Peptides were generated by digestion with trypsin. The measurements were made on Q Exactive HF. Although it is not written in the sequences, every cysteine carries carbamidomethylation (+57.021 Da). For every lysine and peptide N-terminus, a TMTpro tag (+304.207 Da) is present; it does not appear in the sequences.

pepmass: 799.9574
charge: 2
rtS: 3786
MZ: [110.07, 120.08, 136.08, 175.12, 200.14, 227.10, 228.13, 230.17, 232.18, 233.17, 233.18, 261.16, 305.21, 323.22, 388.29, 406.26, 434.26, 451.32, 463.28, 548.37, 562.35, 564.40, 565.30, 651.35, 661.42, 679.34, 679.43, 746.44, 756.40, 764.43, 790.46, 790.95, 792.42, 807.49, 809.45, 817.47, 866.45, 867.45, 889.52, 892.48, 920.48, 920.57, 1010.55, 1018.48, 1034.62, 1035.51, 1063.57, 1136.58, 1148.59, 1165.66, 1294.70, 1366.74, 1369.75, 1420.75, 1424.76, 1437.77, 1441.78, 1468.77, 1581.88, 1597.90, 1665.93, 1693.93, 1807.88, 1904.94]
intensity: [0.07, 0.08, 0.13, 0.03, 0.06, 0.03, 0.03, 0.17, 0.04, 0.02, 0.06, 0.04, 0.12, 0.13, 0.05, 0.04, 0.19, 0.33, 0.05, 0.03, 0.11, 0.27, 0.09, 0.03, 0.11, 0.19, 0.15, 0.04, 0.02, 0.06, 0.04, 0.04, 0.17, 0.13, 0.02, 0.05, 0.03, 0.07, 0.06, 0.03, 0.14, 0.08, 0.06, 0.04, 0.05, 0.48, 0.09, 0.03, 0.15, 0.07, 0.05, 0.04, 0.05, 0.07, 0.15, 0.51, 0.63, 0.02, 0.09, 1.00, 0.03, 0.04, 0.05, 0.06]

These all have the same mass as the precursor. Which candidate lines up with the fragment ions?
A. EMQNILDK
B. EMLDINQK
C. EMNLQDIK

Candidate C, EMNLQDIK.

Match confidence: 99%
Peaks accounted for: whole tag (305.21); a1 (406.26); b1 (434.26); y1 (451.32); y2 (564.40); b2 (565.30); a3 (651.35); y3-18 (661.42); b3 (679.34); y3 (679.43); a4 (764.43); y4-17 (790.46); precursor-18^2+ (790.95); b4 (792.42); y4 (807.49); a5 (892.48); b5 (920.48); y5 (920.57); b6-17 (1018.48); y6 (1034.62); b6 (1035.51); b7 (1148.59); y7 (1165.66)